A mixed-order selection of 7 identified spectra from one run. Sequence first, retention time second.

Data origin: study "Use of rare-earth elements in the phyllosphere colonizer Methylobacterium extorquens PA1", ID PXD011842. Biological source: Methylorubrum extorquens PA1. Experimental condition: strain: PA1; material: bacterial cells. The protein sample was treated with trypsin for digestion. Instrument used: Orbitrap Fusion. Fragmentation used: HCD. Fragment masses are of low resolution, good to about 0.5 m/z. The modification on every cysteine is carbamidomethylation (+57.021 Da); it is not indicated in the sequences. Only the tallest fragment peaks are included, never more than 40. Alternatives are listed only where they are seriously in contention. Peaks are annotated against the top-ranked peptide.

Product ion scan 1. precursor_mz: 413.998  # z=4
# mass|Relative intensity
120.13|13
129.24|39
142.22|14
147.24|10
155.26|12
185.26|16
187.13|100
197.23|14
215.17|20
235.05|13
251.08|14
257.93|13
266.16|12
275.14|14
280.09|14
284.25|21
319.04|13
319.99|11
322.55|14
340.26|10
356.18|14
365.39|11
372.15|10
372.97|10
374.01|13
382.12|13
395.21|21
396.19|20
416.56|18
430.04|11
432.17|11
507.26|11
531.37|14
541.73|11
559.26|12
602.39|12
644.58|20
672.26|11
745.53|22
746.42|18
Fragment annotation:
* 147.24 = y1 +K
* 416.56 = y3 +LR
* 531.37 = y4 +D
* 644.58 = y5 +L
* 745.53 = y6 +T
* 430.04 = y7^2 +I
* 129.24 = y1-18
Candidate: LKPGAAAGEITLDLRK, 0.99
Elution time: 42.5 minutes

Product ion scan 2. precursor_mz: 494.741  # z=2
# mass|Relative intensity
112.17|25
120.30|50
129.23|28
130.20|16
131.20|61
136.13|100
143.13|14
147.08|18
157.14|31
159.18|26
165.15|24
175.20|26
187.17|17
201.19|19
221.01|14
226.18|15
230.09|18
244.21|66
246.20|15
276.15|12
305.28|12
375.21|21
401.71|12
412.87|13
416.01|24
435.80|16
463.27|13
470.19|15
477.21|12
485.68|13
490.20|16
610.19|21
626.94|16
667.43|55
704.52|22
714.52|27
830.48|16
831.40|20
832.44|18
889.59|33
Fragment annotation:
* 147.08 = y1 +K
* 463.27 = y4 +TQS
* 610.19 = y5 +F
* 667.43 = y6 +G
* 830.48 = y7 +Y
* 416.01 = y7^2
* 159.18 = b2 +SA
* 131.20 = a2
* 485.68 = precursor-18^2
* 120.30 = Imm-F
* 136.13 = Imm-Y
Candidate: SAYGFTQSK, 0.99
Elution time: 24.2 minutes

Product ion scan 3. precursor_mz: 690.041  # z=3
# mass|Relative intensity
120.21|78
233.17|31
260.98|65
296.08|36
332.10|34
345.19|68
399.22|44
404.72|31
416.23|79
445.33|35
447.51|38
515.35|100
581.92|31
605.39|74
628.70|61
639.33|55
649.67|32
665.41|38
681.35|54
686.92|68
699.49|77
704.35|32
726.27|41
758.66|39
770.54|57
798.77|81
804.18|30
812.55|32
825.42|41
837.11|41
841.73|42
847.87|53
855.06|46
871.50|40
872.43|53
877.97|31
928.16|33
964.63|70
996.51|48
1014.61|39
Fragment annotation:
* 345.19 = y3 +GLR
* 416.23 = y4 +A
* 515.35 = y5 +V
* 699.49 = y7 +AL
* 770.54 = y8 +A
* 841.73 = y9 +A
* 812.55 = y17^2
* 847.87 = y18^2 +A
* 445.33 = b4
* 233.17 = a2
* 120.21 = Imm-F
Candidate: FLIAPGEDPDTAAAALVAGLR, 0.99
Elution time: 104.0 minutes

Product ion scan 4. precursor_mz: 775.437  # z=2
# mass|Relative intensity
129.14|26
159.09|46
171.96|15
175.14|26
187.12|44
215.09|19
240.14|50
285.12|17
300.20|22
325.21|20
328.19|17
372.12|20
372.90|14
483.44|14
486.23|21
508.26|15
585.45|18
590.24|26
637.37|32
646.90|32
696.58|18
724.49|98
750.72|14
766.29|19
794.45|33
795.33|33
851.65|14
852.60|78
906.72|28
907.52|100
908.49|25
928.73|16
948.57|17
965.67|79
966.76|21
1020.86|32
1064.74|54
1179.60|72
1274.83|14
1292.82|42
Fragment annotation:
* 175.14 = y1 +R
* 508.26 = y4 +GYI
* 637.37 = y5 +E
* 724.49 = y6 +S
* 852.60 = y7 +K
* 965.67 = y8 +L
* 483.44 = y8^2
* 1064.74 = y9 +V
* 1179.60 = y10 +D
* 590.24 = y10^2
* 1292.82 = y11 +L
* 646.90 = y11^2
* 696.58 = y12^2 +V
* 159.09 = b2 +AS
* 486.23 = b5 +VLD
* 585.45 = b6 +V
* 948.57 = y8-17
* 1274.83 = y11-18
* 240.14 = b3-18
* 766.29 = precursor-18^2
* 966.76 = y8+i
Candidate: ASVLDVLKSEGYIR, 0.99
Elution time: 77.7 minutes

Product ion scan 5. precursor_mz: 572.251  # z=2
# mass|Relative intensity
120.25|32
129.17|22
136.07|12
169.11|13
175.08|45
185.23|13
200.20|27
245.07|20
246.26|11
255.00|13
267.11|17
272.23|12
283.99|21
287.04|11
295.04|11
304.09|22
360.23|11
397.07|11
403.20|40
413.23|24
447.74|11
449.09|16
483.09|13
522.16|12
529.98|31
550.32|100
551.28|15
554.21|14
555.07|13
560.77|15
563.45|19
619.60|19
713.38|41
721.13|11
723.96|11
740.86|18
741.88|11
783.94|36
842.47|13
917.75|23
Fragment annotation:
* 175.08 = y1 +R
* 304.09 = y2 +E
* 403.20 = y3 +V
* 550.32 = y4 +F
* 713.38 = y5 +Y
* 842.47 = y6 +E
* 169.11 = b2-18
* 283.99 = b3-18
* 563.45 = precursor-18^2
* 120.25 = Imm-F
* 136.07 = Imm-Y
* 551.28 = y4+i
Candidate: EGDEYFVER, 0.99
Elution time: 41.3 minutes

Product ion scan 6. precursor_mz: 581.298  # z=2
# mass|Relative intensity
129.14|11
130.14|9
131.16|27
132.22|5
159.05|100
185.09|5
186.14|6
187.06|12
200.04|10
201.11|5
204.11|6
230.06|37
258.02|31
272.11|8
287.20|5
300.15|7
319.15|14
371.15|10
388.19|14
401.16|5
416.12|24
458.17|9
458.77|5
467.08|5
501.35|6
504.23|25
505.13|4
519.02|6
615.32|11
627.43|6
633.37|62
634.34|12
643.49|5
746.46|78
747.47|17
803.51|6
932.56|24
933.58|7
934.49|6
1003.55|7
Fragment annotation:
* 319.15 = y3 +TAK
* 504.23 = y5 +GQ
* 633.37 = y6 +E
* 746.46 = y7 +I
* 932.56 = y8 +W
* 1003.55 = y9 +A
* 230.06 = b3 +SAA
* 416.12 = b4 +W
* 129.14 = y1-18
* 200.04 = y2-18
* 615.32 = y6-18
* 131.16 = a2
* 388.19 = a4
* 501.35 = a5
* 505.13 = y5+i
* 634.34 = y6+i
* 747.47 = y7+i
* 933.58 = y8+i
Candidate: SAAWIEGQTAK, 0.99
Elution time: 34.0 minutes

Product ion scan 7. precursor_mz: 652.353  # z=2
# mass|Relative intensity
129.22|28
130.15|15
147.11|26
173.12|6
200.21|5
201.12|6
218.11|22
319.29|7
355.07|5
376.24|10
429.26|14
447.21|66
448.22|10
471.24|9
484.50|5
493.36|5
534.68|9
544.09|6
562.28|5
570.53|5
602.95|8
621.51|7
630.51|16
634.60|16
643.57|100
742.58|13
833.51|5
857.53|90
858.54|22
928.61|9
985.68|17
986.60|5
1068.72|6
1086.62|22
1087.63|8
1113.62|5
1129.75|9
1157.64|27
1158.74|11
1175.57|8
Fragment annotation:
* 147.11 = y1 +K
* 218.11 = y2 +A
* 319.29 = y3 +T
* 376.24 = y4 +G
* 447.21 = y5 +A
* 562.28 = y6 +D
* 833.51 = y9 +TGL
* 602.95 = y12^2 +TNR
* 471.24 = b4
* 742.58 = b7 +TGL
* 857.53 = b8 +D
* 928.61 = b9 +A
* 985.68 = b10 +G
* 493.36 = b10^2
* 1086.62 = b11 +T
* 1157.64 = b12 +A
* 129.22 = y1-18
* 200.21 = y2-18
* 1068.72 = b11-18
* 173.12 = a2
* 429.26 = y5-18 or b8^2
* 643.57 = precursor-18^2
* 448.22 = y5+i
* 858.54 = b8+i
* 986.60 = b10+i
* 1087.63 = b11+i
* 1158.74 = b12+i
Candidate: VTNRTGLDAGTAK, 0.99
Elution time: 11.5 minutes